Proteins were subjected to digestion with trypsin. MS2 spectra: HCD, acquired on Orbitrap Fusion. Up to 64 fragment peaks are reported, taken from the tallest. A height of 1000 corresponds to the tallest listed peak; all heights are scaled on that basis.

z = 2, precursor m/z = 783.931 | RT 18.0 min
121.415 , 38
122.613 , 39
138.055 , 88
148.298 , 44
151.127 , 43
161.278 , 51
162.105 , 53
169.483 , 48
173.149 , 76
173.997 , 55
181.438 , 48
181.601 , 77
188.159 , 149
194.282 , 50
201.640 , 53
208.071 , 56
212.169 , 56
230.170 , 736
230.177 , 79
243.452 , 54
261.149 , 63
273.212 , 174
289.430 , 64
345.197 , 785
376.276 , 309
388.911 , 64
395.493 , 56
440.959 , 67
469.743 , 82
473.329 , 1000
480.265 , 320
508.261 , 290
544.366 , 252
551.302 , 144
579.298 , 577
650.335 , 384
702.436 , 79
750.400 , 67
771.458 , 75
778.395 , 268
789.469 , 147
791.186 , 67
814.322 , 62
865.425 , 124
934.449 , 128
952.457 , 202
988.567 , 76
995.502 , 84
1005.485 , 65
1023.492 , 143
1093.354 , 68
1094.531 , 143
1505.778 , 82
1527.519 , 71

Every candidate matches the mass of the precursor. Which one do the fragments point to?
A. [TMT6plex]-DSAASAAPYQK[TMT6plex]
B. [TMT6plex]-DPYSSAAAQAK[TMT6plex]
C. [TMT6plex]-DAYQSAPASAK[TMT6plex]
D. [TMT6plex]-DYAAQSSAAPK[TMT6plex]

Answer: D

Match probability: 99%
Assigned peaks:
- y2, 473.329
- b1, 345.197
- whole tag, 230.170
- b3, 579.298
- b4, 650.335
- a2, 480.265
- y1, 376.276
- b2, 508.261
- b5, 778.395
- y3, 544.366
- b7, 952.457
- y6, 789.469
- a3, 551.302
- b9, 1094.531
- b8, 1023.492
- b7-H2O, 934.449
- b6, 865.425
- a8, 995.502
- y5, 702.436
- y8, 988.567
- y6-H2O, 771.458
- a5, 750.400
- b8-H2O, 1005.485